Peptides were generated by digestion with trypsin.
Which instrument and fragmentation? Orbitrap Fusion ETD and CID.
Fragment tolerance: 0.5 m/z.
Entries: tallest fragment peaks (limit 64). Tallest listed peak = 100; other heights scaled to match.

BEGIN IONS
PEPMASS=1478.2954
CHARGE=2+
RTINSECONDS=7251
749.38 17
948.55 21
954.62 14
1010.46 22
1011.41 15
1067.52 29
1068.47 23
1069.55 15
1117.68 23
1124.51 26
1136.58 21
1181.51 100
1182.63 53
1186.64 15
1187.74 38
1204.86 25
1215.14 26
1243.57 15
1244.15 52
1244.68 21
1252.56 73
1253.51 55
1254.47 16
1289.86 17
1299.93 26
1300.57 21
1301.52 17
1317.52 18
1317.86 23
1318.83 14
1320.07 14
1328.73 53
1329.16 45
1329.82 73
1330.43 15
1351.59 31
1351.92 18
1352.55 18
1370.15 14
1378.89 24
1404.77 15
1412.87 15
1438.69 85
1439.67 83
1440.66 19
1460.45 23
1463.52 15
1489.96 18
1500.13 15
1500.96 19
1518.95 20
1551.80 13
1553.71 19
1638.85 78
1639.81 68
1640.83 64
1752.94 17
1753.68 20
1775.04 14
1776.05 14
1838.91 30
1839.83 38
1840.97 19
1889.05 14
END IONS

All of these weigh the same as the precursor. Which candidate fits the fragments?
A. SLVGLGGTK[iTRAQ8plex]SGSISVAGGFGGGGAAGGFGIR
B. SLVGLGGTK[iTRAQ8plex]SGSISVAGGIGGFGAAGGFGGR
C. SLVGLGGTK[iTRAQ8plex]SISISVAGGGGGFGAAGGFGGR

C, SLVGLGGTK[iTRAQ8plex]SISISVAGGGGGFGAAGGFGGR.

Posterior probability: 0.99
Annotated peaks:
| m/z | ion |
|---|---|
| 749.38 | y9 |
| 1010.46 | y12 |
| 1067.52 | y13 |
| 1124.51 | y14 |
| 1181.51 | y15 |
| 1252.56 | y16 |
| 1351.59 | y17 |
| 1438.69 | y18 |
| 1551.80 | y19 |
| 1638.85 | y20 |
| 1838.91 | y22 |
| 1215.14 | y25++ |
| 1244.15 | y26++ |
| 1328.73 | y28++ |
| 1117.68 | b9 |
| 1204.86 | b10 |
| 1317.86 | b11 |
| 1404.77 | b12 |
| 1775.04 | b16 |
| 1889.05 | b18 |
| 1187.74 | b10-NH3 |
| 1500.96 | b13-NH3 |
| 1289.86 | a11 |
| 1489.96 | a13 |
| 1186.64 | b10-H2O or y24++ |
| 1011.41 | y12 isotope |
| 1068.47 | y13 isotope |
| 1182.63 | y15 isotope |
| 1253.51 | y16 isotope |
| 1318.83 | b11 isotope |
| 1439.67 | y18 isotope |
| 1639.81 | y20 isotope |
| 1776.05 | b16 isotope |
| 1839.83 | y22 isotope |